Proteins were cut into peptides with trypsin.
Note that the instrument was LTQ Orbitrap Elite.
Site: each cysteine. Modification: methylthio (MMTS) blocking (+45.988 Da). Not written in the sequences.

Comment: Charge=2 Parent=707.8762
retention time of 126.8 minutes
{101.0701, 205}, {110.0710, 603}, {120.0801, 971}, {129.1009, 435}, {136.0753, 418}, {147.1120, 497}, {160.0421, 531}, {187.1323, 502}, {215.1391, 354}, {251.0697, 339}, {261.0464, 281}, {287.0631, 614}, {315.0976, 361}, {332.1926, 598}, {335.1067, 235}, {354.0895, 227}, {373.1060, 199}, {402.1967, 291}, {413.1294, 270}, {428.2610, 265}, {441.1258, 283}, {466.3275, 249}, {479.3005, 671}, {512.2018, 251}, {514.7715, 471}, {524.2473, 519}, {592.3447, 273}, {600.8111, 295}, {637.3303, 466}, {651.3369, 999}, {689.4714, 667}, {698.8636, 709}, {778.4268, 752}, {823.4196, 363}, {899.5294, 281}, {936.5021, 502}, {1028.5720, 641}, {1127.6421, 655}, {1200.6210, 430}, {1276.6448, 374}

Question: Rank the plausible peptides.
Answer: LTGDHIWLFGQK (almost certain, 99%)

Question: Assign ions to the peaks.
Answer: Q immonium (101.0701), H immonium (110.0710), F immonium (120.0801), y1-H2O+ (129.1009), y1+ (147.1120), b2+ (215.1391), y3+ (332.1926), b5+ (524.2473), y5+ (592.3447), y10++ (600.8111), b6+ (637.3303), y11++ (651.3369), precursor-H2O++ (698.8636), y6+ (778.4268), b7+ (823.4196), b8+ (936.5021), y8+ (1028.5720), y10+ (1200.6210)

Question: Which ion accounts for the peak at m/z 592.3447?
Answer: m/z 592.3447 represents y5+, namely the last 5 residues (LFGQK), charge 1+.